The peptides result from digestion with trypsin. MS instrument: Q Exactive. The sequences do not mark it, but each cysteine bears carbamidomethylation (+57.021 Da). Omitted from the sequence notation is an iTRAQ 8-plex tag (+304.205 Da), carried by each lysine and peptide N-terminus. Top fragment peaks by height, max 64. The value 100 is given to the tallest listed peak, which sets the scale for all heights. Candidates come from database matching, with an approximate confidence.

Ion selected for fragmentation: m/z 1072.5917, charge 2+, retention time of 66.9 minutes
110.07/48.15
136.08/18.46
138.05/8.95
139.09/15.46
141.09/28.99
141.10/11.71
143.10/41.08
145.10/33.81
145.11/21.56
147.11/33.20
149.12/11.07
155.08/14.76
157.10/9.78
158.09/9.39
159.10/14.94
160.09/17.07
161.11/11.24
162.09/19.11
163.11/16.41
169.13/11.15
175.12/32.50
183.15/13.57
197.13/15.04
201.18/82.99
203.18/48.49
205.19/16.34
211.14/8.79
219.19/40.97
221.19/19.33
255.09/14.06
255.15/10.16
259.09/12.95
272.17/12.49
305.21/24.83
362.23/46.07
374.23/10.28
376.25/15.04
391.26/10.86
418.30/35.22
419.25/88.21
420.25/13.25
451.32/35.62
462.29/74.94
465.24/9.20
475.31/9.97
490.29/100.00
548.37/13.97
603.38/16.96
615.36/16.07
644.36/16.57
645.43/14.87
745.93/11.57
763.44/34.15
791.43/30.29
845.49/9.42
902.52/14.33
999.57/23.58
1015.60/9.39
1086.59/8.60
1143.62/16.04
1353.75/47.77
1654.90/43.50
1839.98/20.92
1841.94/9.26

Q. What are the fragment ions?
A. {"175.12": "y1 +R", "272.17": "y2 +P", "615.36": "y5 +PVF", "902.52": "y8 +LSS", "999.57": "y9 +P", "1086.59": "y10 +S", "1143.62": "y11 +G", "1353.75": "y13 +PL", "1654.90": "y16 +PGF", "362.23": "b1 +G", "419.25": "b2 +G", "490.29": "b3 +A", "644.36": "b5 +PG", "791.43": "b6 +F", "158.09": "y1-NH3", "255.15": "y2-NH3", "391.26": "a2", "462.29": "a3", "763.44": "a6"}

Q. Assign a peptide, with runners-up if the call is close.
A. GGAPGFPLGSPLSSPVFPR
Certainty: confident

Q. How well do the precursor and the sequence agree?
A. A theoretical m/z of 1072.5939 puts the error at -2.1 ppm.

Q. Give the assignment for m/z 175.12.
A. What appears at m/z 175.12 is y1, namely the last residue (R), charge 1+.

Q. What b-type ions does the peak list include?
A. b1, b2, b3, b5 and b6.

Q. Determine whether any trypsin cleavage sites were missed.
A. None were missed.